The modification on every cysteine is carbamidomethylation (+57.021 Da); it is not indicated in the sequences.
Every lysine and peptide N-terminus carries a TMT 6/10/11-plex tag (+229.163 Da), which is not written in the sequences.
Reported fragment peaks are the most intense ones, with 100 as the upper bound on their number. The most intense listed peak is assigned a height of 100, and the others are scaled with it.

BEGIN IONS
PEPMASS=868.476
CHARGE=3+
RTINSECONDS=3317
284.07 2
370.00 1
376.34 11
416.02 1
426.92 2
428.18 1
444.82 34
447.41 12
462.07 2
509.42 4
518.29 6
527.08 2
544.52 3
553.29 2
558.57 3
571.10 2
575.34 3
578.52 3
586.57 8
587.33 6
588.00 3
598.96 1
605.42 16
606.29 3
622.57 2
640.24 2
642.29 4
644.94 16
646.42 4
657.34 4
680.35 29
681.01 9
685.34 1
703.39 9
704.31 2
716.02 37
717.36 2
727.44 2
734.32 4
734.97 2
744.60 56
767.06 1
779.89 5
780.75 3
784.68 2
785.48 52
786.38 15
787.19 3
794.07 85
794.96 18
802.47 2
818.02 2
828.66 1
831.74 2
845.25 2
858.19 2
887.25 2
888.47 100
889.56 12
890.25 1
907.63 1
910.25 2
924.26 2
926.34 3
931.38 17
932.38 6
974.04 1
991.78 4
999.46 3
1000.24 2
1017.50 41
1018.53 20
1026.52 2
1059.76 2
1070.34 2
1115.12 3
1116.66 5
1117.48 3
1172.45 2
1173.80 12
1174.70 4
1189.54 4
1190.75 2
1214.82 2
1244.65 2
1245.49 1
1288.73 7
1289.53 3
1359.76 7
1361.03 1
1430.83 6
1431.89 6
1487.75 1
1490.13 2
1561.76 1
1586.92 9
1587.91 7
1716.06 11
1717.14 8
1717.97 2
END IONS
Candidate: SVQLQPGSYVAAGVEPGESAAK (prob. 99%)
Molecular formula: C109[13C]8H189N27[15N]2O37; Calculated monoisotopic mass: 2602.4008 Da; Matched intensity: 77%; Backbone bonds with an ion: 15 of 21; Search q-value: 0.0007; Stretches of unproven order: S1-L4, P6-S8, P16-G17
Identified fragments: y7 = 888.47 | b14(2+) = 794.07 | b13(2+) = 744.60 | b5 = 785.48 | y8 = 1017.50 | b12(2+) = 716.02 | y7(2+) = 444.82 | b11(2+) = 680.35 | y8 M+1 = 1018.53 | b10(2+) = 644.94 | y4 = 605.42 | b5 M+1 = 786.38 | y7 M+1 = 889.56 | y2 = 447.41 | y10 = 1173.80 | y1 = 376.34 | b15 = 1716.06 | b14 = 1586.92 | b15 M+1 = 1717.14 | b11 = 1359.76 | b14 M+1 = 1587.91 | b10 = 1288.73 | y3 = 518.29 | b12 M+1 = 1431.89 | b12 = 1430.83 | y9 = 1116.66 | y10 M+1 = 1174.70 | b4 = 657.34 | y8(2+) = 509.42 | y5 = 734.32 | b9 = 1189.54 | y4 M+1 = 606.29 | y9 M+1 = 1117.48 | y17(2+) = 910.25 | b8 = 1026.52

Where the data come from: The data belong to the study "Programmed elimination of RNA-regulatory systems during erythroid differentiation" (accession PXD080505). The study's record names Homo sapiens and Mus musculus. The sample: material: sorted blood reticulocytes; method: TMT multiplexed, SPS-MS3 with FAIMS; fraction: BPRP fraction 04. Enzyme: trypsin. Fragmentation used: CID. Fragment m/z values are accurate only to about 0.5.